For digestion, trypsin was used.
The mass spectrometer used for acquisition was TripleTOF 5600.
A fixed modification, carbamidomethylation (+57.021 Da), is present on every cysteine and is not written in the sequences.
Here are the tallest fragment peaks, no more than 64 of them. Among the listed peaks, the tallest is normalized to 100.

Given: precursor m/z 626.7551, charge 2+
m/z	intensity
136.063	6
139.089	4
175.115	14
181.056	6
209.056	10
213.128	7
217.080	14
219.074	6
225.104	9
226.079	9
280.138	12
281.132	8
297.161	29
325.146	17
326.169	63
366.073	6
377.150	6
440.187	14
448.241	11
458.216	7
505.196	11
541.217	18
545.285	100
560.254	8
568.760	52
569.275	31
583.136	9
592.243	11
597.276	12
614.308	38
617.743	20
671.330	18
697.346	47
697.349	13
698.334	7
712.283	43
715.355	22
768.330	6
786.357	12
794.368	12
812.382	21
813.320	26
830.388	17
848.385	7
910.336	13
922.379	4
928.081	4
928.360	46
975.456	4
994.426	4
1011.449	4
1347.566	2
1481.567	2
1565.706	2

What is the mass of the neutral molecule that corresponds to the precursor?
Result 1251.496 Da; calc: (m/z − 1.00728) × 2.

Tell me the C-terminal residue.
Arginine, symbol R.

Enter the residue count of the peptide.
It has 10 residues.

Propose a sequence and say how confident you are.
(pyro)-QNVDTS(ph)PCLR [99%]

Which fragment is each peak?
175.115 (y1), 209.056 (b2-NH3), 217.080 (int DT), 226.079 (b2), 297.161 (a3), 325.146 (b3), 448.241 (y3), 541.217 (b5), 545.285 (y4), 614.308 (y5-H3PO4), 617.743 (parent-H2O^2), 712.283 (y5), 715.355 (y6-H3PO4), 813.320 (y6), 830.388 (y7-H3PO4), 910.336 (y7-H2O), 928.360 (y7)

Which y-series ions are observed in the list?
y1, y3, y4, y5, y6 and y7.